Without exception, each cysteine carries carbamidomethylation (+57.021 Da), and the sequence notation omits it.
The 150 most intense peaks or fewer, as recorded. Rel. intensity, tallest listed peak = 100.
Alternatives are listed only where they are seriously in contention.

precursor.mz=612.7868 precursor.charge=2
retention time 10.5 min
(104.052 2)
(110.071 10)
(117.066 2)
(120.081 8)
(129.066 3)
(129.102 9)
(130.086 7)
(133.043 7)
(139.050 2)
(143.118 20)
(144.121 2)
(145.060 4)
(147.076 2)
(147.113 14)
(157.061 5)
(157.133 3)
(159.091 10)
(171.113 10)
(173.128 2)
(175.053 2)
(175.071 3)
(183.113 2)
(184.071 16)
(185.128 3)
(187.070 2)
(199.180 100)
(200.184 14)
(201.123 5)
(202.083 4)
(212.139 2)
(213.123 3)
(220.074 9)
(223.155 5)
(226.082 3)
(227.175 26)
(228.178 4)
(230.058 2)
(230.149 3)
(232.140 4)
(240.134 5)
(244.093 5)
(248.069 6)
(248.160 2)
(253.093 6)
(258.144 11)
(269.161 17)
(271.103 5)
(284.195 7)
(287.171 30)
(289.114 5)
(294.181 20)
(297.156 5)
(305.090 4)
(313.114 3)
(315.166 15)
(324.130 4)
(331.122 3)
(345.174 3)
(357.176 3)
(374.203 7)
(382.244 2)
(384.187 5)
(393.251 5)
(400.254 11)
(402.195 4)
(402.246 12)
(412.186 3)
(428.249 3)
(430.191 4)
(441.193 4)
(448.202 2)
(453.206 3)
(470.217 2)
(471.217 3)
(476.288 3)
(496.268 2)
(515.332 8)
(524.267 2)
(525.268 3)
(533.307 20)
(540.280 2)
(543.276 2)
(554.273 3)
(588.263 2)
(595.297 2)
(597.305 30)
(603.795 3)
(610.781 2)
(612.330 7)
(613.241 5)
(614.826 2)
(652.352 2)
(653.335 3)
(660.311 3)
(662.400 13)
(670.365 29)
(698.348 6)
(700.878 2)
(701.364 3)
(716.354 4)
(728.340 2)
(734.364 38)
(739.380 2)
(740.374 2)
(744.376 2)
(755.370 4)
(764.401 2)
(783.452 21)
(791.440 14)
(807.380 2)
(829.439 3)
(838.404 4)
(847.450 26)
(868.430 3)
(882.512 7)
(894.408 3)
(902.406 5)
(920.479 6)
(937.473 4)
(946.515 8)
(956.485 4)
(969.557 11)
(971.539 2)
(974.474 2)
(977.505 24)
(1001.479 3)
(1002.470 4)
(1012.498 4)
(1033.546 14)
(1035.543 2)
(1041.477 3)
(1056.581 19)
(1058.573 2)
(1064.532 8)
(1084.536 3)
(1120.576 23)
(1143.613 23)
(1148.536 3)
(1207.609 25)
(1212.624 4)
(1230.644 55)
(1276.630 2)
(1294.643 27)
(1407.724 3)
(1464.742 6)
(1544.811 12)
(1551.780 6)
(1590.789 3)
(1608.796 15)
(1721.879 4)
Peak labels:
232.140  y2 +GR
402.246  y4 +GL
515.332  y5 +L
662.400  y6 +F
791.440  y7 +E
920.479  y8 +E
977.505  y9 +G
1064.532  y10 +S
248.069  b2 +CS
305.090  b3 +G
230.058  b2-H2O
133.043  a1
220.074  a2
120.081  imm F
Best hit: CSGEEFLGLGR 0.90
PTMs: only the fixed ones | Molecular formula: C51H81N15O18S | Share of listed intensity explained: 10% | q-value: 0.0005 | Precursor neutral mass: 1223.559 Da | Order not shown by the fragments: G8-L9, G10-R11

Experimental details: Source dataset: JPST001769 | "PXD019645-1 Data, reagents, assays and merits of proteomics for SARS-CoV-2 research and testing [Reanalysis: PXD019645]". enzyme=trypsin. MS/MS acquired on Orbitrap Fusion Lumos.